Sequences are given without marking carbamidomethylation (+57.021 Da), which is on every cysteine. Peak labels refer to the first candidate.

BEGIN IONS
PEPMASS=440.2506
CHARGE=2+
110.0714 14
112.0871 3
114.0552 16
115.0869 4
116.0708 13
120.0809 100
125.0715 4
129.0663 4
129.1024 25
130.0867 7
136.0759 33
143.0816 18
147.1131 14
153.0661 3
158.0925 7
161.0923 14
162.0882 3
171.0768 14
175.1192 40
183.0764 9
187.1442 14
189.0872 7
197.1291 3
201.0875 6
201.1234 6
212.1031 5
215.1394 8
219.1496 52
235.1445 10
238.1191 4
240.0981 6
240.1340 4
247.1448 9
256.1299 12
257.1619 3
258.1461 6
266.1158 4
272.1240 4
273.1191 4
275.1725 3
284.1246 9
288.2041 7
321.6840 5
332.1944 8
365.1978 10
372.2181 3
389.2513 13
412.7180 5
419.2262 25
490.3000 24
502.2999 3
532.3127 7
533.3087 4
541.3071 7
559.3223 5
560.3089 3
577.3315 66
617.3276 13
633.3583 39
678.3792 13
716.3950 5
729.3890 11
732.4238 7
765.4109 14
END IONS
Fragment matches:
* 120.0809 = imm. F
* 129.1024 = y1-18
* 130.0867 = y1-17
* 147.1131 = y1
* 219.1496 = a2
* 247.1448 = b2
* 257.1619 = y2-18
* 258.1461 = y2-17
* 273.1191 = internal SGQ
* 275.1725 = y2
* 332.1944 = y3
* 419.2262 = y4
* 532.3127 = y5
* 633.3583 = y6
* 732.4238 = y7
Rank 1: FVTISGQK (confidence 99%)
Formula: C40H66N10O12
Backbone bonds with an ion: 7 of 7
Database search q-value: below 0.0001
Neutral mass: 878.487 Da

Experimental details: Species of origin: Homo sapiens. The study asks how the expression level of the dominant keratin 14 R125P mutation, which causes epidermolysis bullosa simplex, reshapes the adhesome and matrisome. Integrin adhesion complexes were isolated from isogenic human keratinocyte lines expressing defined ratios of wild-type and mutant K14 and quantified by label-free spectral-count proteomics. Sample conditions: material: integrin adhesion complexes from keratinocytes; time: 72 h culture; extract: DTBP-crosslinked integrin adhesion complex isolation, in-gel trypsin digestion. The protease here was trypsin. Note that the instrument was Q Exactive HF.